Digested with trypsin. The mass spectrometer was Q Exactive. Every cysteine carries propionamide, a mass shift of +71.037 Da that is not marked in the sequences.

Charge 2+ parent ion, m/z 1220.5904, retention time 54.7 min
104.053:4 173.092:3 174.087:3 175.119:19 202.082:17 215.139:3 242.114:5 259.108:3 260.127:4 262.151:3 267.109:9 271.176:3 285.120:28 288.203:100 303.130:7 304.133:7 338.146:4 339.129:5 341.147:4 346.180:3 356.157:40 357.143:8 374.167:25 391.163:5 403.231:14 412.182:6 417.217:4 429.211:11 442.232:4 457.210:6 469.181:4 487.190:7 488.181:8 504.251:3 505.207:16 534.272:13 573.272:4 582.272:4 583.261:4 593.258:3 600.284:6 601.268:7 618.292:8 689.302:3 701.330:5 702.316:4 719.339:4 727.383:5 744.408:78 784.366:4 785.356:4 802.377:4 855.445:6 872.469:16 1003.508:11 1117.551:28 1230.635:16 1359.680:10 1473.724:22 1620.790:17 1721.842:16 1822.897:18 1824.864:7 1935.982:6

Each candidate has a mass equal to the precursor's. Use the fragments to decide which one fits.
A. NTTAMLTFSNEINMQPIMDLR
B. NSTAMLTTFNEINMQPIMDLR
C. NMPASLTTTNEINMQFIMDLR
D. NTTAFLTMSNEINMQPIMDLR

B; NSTAMLTTFNEINMQPIMDLR. b and y ions matched to peaks: 11 for A, 21 for B, 4 for C and 11 for D.

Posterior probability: 99%
Marked peaks: 104.053 [imm. M], 173.092 [int. TA], 174.087 [a2], 175.119 [y1], 202.082 [b2], 215.139 [int. LT], 242.114 [int. STA-H2O], 260.127 [int. STA], 271.176 [y2-NH3], 285.120 [b3-H2O], 288.203 [y2], 303.130 [b3], 304.133 [int. TAM], 346.180 [int. MLT], 356.157 [b4-H2O], 357.143 [b4-NH3], 374.167 [b4], 391.163 [int. FNE], 403.231 [y3], 417.217 [int. TAML], 457.210 [int. PIMD], 488.181 [b5-NH3], 505.207 [b5], 534.272 [y4], 600.284 [b6-H2O], 601.268 [b6-NH3], 618.292 [b6], 701.330 [b7-H2O], 702.316 [b7-NH3], 719.339 [b7], 727.383 [y6-NH3], 744.408 [y6], 802.377 [b8-H2O], 855.445 [y7-NH3], 872.469 [y7], 1003.508 [y8], 1117.551 [y9], 1230.635 [y10], 1359.680 [y11], 1473.724 [y12], 1620.790 [y13], 1721.842 [y14], 1822.897 [y15], 1935.982 [y16]